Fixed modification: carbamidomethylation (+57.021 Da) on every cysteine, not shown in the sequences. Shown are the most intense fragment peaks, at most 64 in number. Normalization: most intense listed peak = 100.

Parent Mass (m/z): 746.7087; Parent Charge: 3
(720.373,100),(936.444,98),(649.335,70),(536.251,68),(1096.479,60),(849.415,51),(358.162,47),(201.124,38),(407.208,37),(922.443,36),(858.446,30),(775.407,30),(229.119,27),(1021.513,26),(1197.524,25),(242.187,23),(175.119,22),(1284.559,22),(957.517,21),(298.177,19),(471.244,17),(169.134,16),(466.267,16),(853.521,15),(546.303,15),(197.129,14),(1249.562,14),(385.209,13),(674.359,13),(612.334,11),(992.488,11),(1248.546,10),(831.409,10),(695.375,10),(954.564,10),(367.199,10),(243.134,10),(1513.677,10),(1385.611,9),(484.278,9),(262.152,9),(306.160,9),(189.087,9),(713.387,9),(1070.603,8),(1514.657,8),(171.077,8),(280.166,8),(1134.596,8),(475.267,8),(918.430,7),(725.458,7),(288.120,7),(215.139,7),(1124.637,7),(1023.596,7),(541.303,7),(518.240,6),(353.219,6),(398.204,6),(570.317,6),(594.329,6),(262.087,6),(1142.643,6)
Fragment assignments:
  175.119 y1
  306.160 y2
  407.208 y3
  536.251 y4
  649.335 y5
  720.373 y6
  849.415 y7
  936.444 y8
  1096.479 y9
  1197.524 y10
  1284.559 y11
  1385.611 y12
  1513.677 y14
  242.187 b2
  725.458 b7
  853.521 b9
  954.564 b10
  1142.643 b12
  518.240 y4-H2O
  831.409 y7-H2O
  918.430 y8-H2O
  1124.637 b12-H2O
  169.134 int PV-CO
  171.077 int TS-H2O
  189.087 int TS
  197.129 int PV
  201.124 int VT
  215.139 int IE-CO
  243.134 int IE
  262.087 int TC
  280.166 int PVT-H2O
  288.120 int SEA
  298.177 int PVT
  385.209 int PVTS
  484.278 int PVTSV
  541.303 int PVTSVG
Best match: LKPVTSVGATSTCSEAIETMR
Match confidence: 0.99
Lower-ranked matches: none found
Modified residues: only the fixed ones
Calculated monoisotopic mass: 2237.1032 Da
Share of listed intensity explained: 67%
Bond coverage: 14 of 20
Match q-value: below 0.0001
Source protein: Cystathionine beta-synthase (FUG_LOCUS323920, A0A4E9E9I7)
Organism: Gibberella zeae

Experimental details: Sample: Fusarium graminearum. Protein cleavage by trypsin. Tandem mass spectra were obtained on Q Exactive.